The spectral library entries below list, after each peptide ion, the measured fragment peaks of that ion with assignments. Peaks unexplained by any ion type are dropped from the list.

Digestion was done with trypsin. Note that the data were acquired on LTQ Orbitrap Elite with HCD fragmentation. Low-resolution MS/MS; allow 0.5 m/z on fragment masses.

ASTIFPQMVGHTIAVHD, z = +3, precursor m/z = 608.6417
159.1 [7] "b2"
242.1 [39] "b3-H2O"
260.2 [9] "b3"
271.2 [46] "y2"
278.1 [17] "y8-H2O+++ or y5++"
355.2 [14] "b4-H2O"
370.2 [8] "y3"
373.2 [10] "b4"
435.8 [22] "y12+++"
441.2 [10] "y4"
474.9 [5] "y9++"
484.8 [34] "y13+++"
502.3 [4] "b5-H2O"
520.3 [3] "b5"
540.5 [6] "y10++"
554.3 [9] "y5"
604.3 [11] "y11++"
644.1 [12] "y12-H2O++"
652.8 [100] "y12++"
655.3 [8] "y6"
717.5 [14] "y13-H2O++ or a7"
726.4 [79] "y13++"
783.1 [14] "y14++"
792.5 [5] "y7"
833.7 [7] "y15++"
849.4 [18] "y8"
850.4 [8] "y8 iso1"
948.5 [15] "y9"
949.6 [7] "y9 iso1"
1079.6 [13] "y10"
1080.6 [7] "y10 iso1"
1207.7 [5] "y11"
1304.8 [8] "y12"
1305.7 [7] "y12 iso1"
Probability: 99%

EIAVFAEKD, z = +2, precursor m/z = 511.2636
120.1 [23] "immonium F"
215.1 [97] "a2"
225.1 [18] "b2-H2O"
243.1 [31] "b2"
262.2 [30] "y2"
296.2 [23] "b3-H2O"
314.2 [19] "b3"
391.2 [22] "y3"
462.2 [30] "y4"
609.3 [100] "y5"
610.2 [38] "y5 iso1"
708.5 [26] "y6"
709.4 [12] "y6 iso1"
742.4 [22] "b7-H2O"
779.4 [56] "y7"
780.4 [20] "y7 iso1"
Probability: 99%

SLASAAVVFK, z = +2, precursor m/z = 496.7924
129.1 [7] "y1-H2O"
147.1 [6] "y1"
173.1 [100] "a2"
201.1 [40] "b2"
272.1 [7] "b3"
294.2 [10] "y2"
341.1 [3] "b4-H2O"
393.2 [10] "y3"
394.2 [2] "y3 iso1"
492.3 [5] "y4"
563.3 [8] "y5"
564.4 [3] "y5 iso1"
634.5 [8] "y6"
635.4 [3] "y6 iso1"
721.4 [22] "y7"
722.4 [8] "y7 iso1"
774.5 [4] "y8-H2O"
792.5 [61] "y8"
793.5 [24] "y8 iso1"
Probability: 99%